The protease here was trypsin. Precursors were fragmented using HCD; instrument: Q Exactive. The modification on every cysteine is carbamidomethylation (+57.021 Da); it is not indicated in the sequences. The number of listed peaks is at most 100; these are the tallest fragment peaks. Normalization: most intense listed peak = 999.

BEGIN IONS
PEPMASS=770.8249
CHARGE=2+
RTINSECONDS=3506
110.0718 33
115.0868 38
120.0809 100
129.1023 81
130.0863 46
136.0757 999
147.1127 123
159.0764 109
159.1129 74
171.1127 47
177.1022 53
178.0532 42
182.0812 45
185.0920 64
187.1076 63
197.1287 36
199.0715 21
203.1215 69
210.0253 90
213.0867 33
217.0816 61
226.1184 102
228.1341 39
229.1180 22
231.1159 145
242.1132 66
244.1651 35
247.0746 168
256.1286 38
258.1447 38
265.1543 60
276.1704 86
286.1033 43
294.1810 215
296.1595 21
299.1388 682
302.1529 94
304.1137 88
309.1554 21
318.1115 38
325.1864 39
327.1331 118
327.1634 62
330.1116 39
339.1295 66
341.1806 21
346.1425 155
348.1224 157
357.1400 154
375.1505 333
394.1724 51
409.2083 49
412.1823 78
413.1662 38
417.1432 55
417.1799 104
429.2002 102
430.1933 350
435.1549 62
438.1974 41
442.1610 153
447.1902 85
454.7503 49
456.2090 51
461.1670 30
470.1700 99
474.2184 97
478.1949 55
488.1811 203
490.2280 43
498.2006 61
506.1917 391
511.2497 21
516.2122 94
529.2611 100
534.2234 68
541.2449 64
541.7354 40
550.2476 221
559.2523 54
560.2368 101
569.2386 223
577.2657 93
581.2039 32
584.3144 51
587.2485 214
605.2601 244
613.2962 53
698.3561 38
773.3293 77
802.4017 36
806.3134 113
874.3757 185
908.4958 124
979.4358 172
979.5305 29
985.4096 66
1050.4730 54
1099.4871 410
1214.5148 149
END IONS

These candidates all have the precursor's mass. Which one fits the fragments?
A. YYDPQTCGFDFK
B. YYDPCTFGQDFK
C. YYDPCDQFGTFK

Option A.

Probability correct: 99%
Ion assignments: 136.0757 is immonium Y; 299.1388 is a2; 1099.4871 is y9; 550.2476 is y9 2+; 294.1810 is y2; 874.3757 is y7; 442.1610 is b3; 1214.5148 is y10; 147.1127 is y1; 327.1331 is b2; 120.0809 is immonium F; 276.1704 is y2-H2O; 129.1023 is y1-H2O; 773.3293 is y6; 985.4096 is y8-NH3; 541.2449 is y9-H2O 2+; 327.1634 is internal PQT; 613.2962 is y5; 409.2083 is y3; 130.0863 is y1-NH3; 541.7354 is y9-NH3 2+; 309.1554 is internal PQT-H2O